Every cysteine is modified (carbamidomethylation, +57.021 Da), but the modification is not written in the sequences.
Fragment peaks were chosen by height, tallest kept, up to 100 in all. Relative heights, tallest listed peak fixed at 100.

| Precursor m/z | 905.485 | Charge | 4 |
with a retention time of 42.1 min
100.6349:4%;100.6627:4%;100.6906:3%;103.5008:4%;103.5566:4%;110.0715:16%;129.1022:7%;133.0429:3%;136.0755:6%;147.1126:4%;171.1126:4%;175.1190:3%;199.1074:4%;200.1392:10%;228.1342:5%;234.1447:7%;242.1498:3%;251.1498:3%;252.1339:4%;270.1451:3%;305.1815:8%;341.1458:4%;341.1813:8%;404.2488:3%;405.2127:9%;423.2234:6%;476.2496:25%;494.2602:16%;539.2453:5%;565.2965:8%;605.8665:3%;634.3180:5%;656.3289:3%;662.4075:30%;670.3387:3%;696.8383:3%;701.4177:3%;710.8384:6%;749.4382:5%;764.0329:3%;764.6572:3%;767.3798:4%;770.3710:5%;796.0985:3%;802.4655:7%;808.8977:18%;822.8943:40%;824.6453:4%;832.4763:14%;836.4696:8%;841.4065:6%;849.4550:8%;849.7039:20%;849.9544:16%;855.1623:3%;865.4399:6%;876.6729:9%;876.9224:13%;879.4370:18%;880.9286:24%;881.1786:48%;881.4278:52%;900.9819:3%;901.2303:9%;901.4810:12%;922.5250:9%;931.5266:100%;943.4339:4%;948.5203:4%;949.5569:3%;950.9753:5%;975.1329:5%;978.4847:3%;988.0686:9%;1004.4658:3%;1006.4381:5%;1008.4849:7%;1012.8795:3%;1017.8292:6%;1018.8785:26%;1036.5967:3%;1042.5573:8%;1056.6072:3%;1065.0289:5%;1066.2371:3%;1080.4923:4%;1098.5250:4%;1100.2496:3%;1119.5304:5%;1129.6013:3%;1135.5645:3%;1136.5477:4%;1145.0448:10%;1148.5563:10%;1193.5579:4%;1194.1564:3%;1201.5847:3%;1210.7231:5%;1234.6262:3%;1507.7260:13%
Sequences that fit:
1) [Gln->pyro-Glu]-QLPTAAPDKTEVTGDHIPTPQDLPQRKPSLVASK, probability 90%
Modifications: cyclisation to pyroglutamate on the N-terminus
Formula: C159H260N44O52
Calculated monoisotopic mass: 3617.9053 Da
Explained intensity: 58%
Cleavages seen: 17 of 33
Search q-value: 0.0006
From protein: cAMP-regulated phosphoprotein 19 (ARPP19, P56211)
Position in protein: 76-109
Organism: Homo sapiens
Precursor neutral mass: 3617.911 Da
Residues the ladder does not order: Q1-L2, P3-T4, P7-E11, T13-D15, P18-T19, P20-D22, P24-K27, P28-L30
Marked peaks: 110.0715 immonium H; 129.1022 y1-H2O; 147.1126 y1; 171.1126 int. VA; 199.1074 int. PT; 234.1447 y2; 251.1498 int. HI; 252.1339 int. PTA-H2O; 270.1451 int. PTA; 305.1815 y3; 341.1458 int. PQD; 341.1813 int. PDK; 404.2488 y4; 405.2127 b4-H2O; 423.2234 b4; 476.2496 b5-H2O; 494.2602 b5; 539.2453 int. PTPQD; 565.2965 b6; 605.8665 y11^2; 662.4075 y12^2; 670.3387 int. PDKTEV; 701.4177 y7; 822.8943 b16^2; 832.4763 y15^2; 849.4550 y32^4; 849.7039 y32^4 isotope; 849.9544 y32^4 2nd isotope; 879.4370 b17^2; 900.9819 parent-H2O^4; 901.2303 parent-NH3^4; 901.4810 parent-NH3^4 isotope; 922.5250 y17-H2O^2; 931.5266 y17^2; 978.4847 b19^2; 988.0686 y18^2; 1018.8785 y28^3; 1042.5573 y29^3; 1056.6072 y19^2; 1066.2371 y30^3; 1135.5645 b11; 1148.5563 b22^2; 1210.7231 y11; 1234.6262 b12; 1507.7260 b15

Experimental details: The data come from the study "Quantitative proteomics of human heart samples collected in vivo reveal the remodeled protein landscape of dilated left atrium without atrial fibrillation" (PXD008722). Species sampled: Homo sapiens. Experimental condition: material: right atrium biopsy; clinical group: mitral valve regurgitation; fraction: 7. Protease used: trypsin. Acquisition: HCD on Q Exactive.